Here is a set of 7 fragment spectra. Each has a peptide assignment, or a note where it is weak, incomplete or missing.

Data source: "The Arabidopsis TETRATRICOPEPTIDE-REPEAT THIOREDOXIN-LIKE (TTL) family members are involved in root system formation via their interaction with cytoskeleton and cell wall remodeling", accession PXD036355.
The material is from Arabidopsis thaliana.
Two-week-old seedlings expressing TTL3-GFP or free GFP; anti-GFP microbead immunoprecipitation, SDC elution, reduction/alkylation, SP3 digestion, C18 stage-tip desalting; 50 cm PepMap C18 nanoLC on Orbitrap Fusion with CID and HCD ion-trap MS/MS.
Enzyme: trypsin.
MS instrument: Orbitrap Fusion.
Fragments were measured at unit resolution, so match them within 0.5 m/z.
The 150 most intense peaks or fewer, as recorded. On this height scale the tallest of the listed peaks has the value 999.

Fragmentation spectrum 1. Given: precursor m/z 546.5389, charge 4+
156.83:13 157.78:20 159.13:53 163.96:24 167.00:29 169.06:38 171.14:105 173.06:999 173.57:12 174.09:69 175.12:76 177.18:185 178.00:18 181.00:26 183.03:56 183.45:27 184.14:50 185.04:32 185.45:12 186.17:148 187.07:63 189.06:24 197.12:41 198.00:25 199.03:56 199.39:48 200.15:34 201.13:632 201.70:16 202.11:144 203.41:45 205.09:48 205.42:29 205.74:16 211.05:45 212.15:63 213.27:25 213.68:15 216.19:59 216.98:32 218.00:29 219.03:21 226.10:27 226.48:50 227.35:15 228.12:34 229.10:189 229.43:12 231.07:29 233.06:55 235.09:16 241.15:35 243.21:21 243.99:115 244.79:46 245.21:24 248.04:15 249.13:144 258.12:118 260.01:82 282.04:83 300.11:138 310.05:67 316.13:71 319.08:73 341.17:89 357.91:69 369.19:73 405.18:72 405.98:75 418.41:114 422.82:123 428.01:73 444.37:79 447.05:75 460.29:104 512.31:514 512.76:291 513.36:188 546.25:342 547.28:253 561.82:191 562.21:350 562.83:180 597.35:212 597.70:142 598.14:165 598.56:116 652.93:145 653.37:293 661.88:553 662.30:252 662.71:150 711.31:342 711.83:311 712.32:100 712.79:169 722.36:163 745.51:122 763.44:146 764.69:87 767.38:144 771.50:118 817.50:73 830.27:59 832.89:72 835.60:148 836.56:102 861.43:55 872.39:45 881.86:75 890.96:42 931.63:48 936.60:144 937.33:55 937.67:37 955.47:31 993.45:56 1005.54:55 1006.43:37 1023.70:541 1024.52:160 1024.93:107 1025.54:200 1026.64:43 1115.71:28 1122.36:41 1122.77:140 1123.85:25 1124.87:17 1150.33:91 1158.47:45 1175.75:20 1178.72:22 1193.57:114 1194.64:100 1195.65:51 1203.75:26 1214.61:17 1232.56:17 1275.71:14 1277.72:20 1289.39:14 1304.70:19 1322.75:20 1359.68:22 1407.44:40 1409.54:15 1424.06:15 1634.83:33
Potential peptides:
1) SLGFNNEVEAVSTLDK[Carbamidomethyl]FKK (long shot, 30%)
2) SLGFNNEVEAVSTLDKFK[Carbamidomethyl]K (long shot, 25%)
3) SLGFNNEVEAVSTLD[Carbamidomethyl]KFKK (long shot, 10%)
4) SLGFNNEVEAVSTLDKFKK[Carbamidomethyl] (long shot, 10%)
These differ only in where the modification sits.
Peak identities (best match): 173.06 a2+ | 201.13 b2+ | 258.12 b3+ | 405.18 b4+ | 418.41 y6++ | 512.31 y8++ | 562.21 y9++ | 597.35 y10++ | 652.93 y11-H2O++ | 662.30 y11++ | 711.31 y12++ | 722.36 y5+ | 817.50 y6-H2O+ | 835.60 y6+ | 836.56 y6+ M+1 | 861.43 b8+ | 936.60 y7+ | 1005.54 y8-H2O+ | 1006.43 y8-H2O+ M+1 | 1023.70 y8+ | 1024.52 y8+ M+1 | 1122.77 y9+ | 1123.85 y9+ M+1 | 1193.57 y10+ | 1194.64 y10+ M+1 | 1322.75 y11+

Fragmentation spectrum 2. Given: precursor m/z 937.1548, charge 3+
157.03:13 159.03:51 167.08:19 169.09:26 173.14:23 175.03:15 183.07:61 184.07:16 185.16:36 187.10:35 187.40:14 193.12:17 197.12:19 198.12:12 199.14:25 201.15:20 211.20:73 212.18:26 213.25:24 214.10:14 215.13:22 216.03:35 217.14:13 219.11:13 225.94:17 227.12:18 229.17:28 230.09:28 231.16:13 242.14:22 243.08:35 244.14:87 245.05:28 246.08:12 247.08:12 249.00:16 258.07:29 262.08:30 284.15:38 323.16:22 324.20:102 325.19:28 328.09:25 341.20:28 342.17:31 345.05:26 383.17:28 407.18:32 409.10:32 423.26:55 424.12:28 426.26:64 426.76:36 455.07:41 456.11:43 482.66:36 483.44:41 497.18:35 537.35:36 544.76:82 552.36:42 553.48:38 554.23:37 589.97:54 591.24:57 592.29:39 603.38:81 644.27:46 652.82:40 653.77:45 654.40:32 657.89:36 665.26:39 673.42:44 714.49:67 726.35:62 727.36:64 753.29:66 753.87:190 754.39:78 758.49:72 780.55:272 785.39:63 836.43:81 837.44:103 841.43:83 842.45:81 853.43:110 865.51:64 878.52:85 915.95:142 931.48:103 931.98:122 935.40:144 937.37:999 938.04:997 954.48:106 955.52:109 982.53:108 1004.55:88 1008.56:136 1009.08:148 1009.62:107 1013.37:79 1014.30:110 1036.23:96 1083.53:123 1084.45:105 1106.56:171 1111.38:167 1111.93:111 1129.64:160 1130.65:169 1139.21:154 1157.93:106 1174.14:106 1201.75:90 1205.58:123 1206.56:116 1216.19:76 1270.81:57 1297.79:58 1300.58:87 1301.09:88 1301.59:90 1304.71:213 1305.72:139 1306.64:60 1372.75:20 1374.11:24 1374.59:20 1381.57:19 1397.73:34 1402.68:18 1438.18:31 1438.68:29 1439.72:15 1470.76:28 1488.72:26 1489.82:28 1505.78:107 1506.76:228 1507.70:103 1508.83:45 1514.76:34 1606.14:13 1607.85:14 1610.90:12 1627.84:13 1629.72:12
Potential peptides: not identified

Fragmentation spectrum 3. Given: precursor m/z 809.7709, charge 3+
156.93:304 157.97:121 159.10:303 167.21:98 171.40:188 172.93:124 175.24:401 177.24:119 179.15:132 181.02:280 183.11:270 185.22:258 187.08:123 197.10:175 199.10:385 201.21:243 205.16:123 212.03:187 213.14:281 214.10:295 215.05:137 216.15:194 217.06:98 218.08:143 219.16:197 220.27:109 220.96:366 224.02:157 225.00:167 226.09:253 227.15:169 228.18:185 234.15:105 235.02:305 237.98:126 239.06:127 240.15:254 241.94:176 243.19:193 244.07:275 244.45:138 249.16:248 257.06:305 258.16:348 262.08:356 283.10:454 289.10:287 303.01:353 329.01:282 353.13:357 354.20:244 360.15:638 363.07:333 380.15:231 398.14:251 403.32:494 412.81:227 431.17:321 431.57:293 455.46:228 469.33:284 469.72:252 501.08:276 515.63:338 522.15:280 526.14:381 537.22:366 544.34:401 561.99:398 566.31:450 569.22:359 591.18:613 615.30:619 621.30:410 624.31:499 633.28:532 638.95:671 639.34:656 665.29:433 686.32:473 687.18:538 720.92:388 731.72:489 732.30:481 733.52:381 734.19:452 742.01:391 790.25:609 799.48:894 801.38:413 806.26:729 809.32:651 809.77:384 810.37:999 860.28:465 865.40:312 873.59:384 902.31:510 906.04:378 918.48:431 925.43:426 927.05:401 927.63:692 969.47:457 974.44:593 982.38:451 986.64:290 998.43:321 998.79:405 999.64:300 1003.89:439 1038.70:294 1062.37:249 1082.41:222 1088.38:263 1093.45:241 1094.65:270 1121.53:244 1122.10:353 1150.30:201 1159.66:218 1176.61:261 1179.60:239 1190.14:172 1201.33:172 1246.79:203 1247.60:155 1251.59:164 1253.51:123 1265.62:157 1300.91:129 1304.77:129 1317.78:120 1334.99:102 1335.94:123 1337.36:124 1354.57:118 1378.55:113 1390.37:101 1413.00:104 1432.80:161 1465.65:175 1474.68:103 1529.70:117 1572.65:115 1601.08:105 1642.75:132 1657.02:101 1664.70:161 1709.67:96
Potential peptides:
1) [Delta:H(2)C(2)]-KAGGGEISQQQATFAQIAAIAAAAK (toss-up, 50%)
Peak identities: 199.10 b5++ | 216.15 y5++ | 218.08 y2+ | 226.09 b2+ | 283.10 b3+ | 289.10 y3+ | 360.15 y4+ | 380.15 b5-NH3+ | 431.17 y5+ | 526.14 b6+ | 544.34 y6+ | 591.18 b12++ | 615.30 y7+ | 621.30 b7-H2O+ | 624.31 y13++ | 639.34 b7+ | 686.32 y8+ | 799.48 y9+ | 927.63 y10+ | 982.38 b10+ | 998.43 y11+ | 1093.45 b11-NH3+ | 1246.79 y13+ | 1247.60 y13+ M+1 | 1317.78 y14+

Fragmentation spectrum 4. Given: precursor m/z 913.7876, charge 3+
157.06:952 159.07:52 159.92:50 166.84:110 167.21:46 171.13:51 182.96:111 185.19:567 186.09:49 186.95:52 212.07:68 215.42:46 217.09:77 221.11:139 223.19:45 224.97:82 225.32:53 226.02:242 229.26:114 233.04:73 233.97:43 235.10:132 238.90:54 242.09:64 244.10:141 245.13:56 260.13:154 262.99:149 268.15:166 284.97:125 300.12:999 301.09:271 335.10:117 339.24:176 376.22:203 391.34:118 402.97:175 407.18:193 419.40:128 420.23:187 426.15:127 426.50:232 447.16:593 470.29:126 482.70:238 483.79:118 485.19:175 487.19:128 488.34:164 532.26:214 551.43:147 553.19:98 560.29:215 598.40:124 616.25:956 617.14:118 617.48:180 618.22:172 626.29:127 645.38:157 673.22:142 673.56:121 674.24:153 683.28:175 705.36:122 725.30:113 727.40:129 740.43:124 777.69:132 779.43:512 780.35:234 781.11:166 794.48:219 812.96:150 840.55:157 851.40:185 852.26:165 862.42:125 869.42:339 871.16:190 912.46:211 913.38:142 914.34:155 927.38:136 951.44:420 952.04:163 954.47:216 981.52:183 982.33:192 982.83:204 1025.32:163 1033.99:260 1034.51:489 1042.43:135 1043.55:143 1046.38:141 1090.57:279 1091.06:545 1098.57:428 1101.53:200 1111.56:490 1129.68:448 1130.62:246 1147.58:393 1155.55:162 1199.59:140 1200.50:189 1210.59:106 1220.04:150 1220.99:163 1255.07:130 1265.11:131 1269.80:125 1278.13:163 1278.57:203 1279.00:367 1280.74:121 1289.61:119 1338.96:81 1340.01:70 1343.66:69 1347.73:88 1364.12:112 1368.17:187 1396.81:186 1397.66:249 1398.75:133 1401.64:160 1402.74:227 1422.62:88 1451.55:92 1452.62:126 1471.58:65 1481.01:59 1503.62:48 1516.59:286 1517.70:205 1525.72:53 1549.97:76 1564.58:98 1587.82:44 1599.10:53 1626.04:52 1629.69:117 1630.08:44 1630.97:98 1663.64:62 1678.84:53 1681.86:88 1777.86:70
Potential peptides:
1) ALDFILGWH[Carbamidomethyl]LDTTTFGDYPQIMK (likely, 65%)
2) ALDFILGWHLD[Carbamidomethyl]TTTFGDYPQIMK (long shot, 5%)
These differ only in where the modification sits.
Peak identities (best match): 157.06 a2+ | 159.07 imm(W) | 167.21 b2-H2O+ | 185.19 b2+ | 260.13 y2-H2O+ or y4++ | 300.12 b3+ | 391.34 y3+ | 447.16 b4+ | 560.29 b5+ | 598.40 y5-H2O+ | 616.25 y5+ | 617.14 y5+ M+1 | 673.22 b6+ | 779.43 y6+ | 780.35 y6+ M+1 | 951.44 y8+ | 1033.99 y17++ | 1090.57 y18++ | 1098.57 y9+ | 1199.59 y10+ | 1278.13 y21++ | 1401.64 y12+ | 1516.59 y13+ | 1517.70 y13+ M+1 | 1629.69 y14+

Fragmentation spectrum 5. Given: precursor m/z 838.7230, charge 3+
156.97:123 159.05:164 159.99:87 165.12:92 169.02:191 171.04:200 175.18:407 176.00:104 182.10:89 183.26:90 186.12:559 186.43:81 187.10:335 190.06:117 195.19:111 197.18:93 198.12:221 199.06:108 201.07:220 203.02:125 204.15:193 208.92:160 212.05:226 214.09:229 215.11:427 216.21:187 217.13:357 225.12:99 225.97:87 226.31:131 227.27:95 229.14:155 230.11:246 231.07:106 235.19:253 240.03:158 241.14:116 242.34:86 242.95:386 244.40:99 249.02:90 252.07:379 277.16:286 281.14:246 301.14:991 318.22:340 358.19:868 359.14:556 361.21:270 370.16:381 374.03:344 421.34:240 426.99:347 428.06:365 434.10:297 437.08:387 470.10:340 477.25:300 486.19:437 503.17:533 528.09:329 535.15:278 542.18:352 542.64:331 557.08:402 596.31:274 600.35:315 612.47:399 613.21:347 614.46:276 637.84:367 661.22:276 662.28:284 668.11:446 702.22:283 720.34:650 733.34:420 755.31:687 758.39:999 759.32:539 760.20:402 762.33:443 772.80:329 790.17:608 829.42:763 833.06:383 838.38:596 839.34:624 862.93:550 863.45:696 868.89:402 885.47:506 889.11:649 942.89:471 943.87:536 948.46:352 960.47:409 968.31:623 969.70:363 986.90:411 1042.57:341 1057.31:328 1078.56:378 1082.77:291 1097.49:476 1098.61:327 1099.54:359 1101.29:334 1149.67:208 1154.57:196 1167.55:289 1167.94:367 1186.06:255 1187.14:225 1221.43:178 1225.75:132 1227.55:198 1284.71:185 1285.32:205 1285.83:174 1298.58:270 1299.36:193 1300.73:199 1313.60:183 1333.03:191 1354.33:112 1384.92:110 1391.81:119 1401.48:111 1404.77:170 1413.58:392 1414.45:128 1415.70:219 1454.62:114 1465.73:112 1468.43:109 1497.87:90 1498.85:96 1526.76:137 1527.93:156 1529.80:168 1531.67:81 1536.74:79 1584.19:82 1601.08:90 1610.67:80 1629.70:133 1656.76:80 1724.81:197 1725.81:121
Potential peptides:
1) GTGTANQC[Carbamidomethyl]PTIDGGSETFSFK[Carbamidomethyl]PGK (toss-up, 50%)
2) GTGTANQC[Carbamidomethyl]PTIDGGSETFSFKPGK[Carbamidomethyl] (long shot, 25%)
These differ only in where the modification sits.
Peak identities (best match): 159.05 b2+ | 204.15 y2+ | 301.14 y3+ | 486.19 y4+ | 720.34 y6+ | 733.34 y20+++ | 790.17 b8+ | 862.93 y16++ | 942.89 y17++ | 968.31 y8+ | 1097.49 y9+ | 1098.61 y9+ M+1 | 1099.54 y20++ | 1298.58 y12+ | 1413.58 y13+ | 1414.45 y13+ M+1 | 1526.76 y14+ | 1527.93 y14+ M+1 | 1610.67 y15-NH3+ | 1724.81 y16+ | 1725.81 y16+ M+1

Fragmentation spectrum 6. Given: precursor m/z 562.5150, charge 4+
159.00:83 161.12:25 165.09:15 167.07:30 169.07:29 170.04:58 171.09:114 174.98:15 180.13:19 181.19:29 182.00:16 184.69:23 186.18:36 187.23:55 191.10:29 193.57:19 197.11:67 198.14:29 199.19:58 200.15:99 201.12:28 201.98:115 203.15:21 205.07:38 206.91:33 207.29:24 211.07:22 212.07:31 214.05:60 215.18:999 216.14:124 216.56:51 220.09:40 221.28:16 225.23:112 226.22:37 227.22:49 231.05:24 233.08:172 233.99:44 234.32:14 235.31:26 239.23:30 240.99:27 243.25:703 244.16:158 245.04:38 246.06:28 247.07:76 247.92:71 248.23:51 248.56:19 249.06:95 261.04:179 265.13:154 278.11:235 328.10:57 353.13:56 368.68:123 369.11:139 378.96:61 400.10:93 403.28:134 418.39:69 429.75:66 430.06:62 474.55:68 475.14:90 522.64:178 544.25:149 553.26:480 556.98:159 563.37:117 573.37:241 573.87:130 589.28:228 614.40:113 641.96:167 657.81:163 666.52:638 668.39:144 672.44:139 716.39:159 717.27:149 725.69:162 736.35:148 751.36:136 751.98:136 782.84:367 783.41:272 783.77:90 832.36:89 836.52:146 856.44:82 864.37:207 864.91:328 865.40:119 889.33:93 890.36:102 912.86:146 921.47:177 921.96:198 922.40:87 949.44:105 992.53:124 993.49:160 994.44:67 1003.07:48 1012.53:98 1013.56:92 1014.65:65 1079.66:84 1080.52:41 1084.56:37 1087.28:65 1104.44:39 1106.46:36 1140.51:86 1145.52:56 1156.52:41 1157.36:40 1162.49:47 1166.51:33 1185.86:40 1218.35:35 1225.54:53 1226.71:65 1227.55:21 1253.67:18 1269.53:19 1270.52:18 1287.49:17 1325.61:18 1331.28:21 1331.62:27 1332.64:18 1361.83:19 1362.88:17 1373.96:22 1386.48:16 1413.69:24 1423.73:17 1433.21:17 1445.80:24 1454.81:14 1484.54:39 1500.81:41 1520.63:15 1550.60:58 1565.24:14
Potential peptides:
1) LEYNYN[Deamidated]SHNVYIM[Oxidation]ADKQK (toss-up, 50%)
2) LEYNYNSHN[Deamidated]VYIM[Oxidation]ADKQK (toss-up, 40%)
These differ only in where the modification sits.
Peak identities (best match): 215.18 a2+ | 225.23 b2-H2O+ | 243.25 b2+ | 368.68 y6++ | 403.28 y3+ | 522.64 y13+++ | 589.28 y5+ | 716.39 y12-H2O++ | 725.69 y12++ | 736.35 y6+ | 782.84 y13++ | 832.36 y7-NH3+ | 864.37 y14++ | 921.47 y15++ | 1003.07 y16++ | 1012.53 y8+ | 1225.54 y10+

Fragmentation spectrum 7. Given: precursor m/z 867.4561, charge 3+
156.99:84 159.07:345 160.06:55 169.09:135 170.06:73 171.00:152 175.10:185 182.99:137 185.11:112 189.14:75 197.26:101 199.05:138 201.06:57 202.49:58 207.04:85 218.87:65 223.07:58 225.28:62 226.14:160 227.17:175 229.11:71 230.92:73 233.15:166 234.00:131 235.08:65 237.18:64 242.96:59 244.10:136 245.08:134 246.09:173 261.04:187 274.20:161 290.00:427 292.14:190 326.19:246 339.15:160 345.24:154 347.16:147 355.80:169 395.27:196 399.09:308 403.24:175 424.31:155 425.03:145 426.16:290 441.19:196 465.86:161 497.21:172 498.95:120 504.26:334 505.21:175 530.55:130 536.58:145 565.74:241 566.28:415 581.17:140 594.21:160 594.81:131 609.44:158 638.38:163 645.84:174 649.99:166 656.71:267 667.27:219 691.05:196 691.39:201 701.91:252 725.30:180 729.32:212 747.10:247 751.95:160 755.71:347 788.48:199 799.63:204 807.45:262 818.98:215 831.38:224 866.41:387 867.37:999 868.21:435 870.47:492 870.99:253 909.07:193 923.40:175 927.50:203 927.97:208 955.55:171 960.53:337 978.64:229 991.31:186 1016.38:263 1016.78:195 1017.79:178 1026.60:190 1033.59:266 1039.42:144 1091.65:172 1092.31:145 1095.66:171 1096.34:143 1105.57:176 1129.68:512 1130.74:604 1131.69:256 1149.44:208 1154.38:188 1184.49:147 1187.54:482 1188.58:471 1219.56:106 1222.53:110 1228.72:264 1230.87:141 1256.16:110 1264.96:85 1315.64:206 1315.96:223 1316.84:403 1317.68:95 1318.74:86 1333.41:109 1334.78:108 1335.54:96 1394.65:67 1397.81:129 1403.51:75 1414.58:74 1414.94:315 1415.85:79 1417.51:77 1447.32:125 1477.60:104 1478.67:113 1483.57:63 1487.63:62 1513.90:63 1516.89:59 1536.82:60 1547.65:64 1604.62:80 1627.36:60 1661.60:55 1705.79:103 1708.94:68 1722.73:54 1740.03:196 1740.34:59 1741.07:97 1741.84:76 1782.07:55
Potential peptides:
1) AAM[Oxidation]LDQTNPEVVSVLNNVK[Carbamidomethyl]MVVR (very likely, 85%)
Peak identities: 175.10 y1+ | 274.20 y2+ | 290.00 b3+ | 345.24 y5++ | 403.24 b4+ | 504.26 y4+ | 729.32 b7-H2O+ | 788.48 y6+ | 870.47 y15++ | 927.97 y16++ | 1016.38 y8+ | 1129.68 y9+ | 1228.72 y10+ | 1315.64 y11+ | 1414.94 y12+ | 1415.85 y12+ M+1 | 1513.90 y13+ | 1740.03 y15+